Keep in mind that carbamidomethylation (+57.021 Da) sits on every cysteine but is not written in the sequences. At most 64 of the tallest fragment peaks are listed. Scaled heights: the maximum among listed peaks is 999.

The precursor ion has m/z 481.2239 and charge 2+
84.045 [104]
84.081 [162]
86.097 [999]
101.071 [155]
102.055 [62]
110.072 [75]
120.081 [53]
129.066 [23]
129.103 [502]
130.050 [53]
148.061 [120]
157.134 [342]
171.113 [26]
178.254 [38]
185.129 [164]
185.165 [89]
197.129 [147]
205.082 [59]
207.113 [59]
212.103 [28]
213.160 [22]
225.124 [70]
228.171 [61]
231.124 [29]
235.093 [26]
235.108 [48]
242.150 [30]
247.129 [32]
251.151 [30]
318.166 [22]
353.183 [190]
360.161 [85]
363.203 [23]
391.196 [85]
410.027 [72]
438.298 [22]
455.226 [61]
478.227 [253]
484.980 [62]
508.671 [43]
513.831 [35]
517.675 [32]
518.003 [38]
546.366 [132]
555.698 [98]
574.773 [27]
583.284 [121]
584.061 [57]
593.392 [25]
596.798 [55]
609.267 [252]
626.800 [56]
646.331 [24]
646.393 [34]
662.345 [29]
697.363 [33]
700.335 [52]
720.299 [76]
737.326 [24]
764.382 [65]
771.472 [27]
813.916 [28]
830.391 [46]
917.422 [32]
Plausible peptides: {"[-17.0265]-QLQMSRSE": "99%"}
Molecular formula: C38H64N12O15S; Monoisotopic mass: 960.4335 Da; Error: -0.2 ppm; From protein: Keratin, type I cytoskeletal 19 (KRT19, P08727); Species: Homo sapiens; Observed mass: 960.433 Da
Interpreted peaks:
m/z 84.045: a1
m/z 86.097: immonium L/I
m/z 101.071: immonium Q
m/z 102.055: immonium E
m/z 130.050: y1-H2O
m/z 148.061: y1
m/z 197.129: a2
m/z 207.113: b2-H2O
m/z 225.124: b2
m/z 235.093: y2
m/z 242.150: int LQ
m/z 353.183: b3
m/z 360.161: y6-H2O²⁺
m/z 391.196: y3
m/z 478.227: y4
m/z 609.267: y5
m/z 720.299: y6-NH3
m/z 737.326: y6

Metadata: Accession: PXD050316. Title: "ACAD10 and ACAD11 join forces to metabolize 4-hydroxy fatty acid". The sample was obtained from Homo sapiens. Sample conditions: material: cell lysate affinity pull-down; extract: anti-HA pull-down. Digestion protease: Glu-C. Mass spectrometer Orbitrap Fusion Lumos, fragmentation HCD.